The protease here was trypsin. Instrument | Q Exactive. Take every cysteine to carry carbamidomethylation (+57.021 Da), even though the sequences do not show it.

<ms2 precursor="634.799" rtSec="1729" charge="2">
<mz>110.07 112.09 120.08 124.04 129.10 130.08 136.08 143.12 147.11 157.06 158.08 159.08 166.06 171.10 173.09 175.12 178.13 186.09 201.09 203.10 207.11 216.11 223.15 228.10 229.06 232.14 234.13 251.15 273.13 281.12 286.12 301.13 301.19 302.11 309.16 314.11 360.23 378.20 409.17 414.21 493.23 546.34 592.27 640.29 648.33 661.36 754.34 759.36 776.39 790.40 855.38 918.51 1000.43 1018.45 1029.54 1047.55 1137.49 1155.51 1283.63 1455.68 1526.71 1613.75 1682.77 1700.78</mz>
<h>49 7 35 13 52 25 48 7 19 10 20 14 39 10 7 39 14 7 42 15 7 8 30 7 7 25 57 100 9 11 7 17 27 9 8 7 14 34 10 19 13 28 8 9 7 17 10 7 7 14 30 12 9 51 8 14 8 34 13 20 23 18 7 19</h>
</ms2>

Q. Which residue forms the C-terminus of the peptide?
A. Lysine (K).

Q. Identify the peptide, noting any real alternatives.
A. LHYTNFDGSSK
ID confidence: very high
Other candidates: nothing close

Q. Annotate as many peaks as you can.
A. {"147.11": "y1", "378.20": "y4", "493.23": "y5", "640.29": "y6", "754.34": "y7", "855.38": "y8", "1018.45": "y9", "1155.51": "y10", "251.15": "b2", "414.21": "b3", "129.10": "y1-18", "1000.43": "y9-18", "1137.49": "y10-18", "223.15": "a2", "110.07": "imm H", "120.08": "imm F", "136.08": "imm Y"}

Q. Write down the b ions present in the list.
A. b2 and b3.

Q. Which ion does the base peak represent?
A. m/z 251.15 is identified as b2, representing the first 2 residues (LH), charge 1+.

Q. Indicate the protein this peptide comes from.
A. Geranylgeranyl diphosphate reductase, chloroplastic (LOC112295439, A9U1T8, Physcomitrium patens), residues 243 to 253 (other genes whose proteins hold it: 1).

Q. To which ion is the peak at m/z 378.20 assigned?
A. m/z 378.20 is labelled y4, which refers to the last 4 residues (GSSK), charge 1+.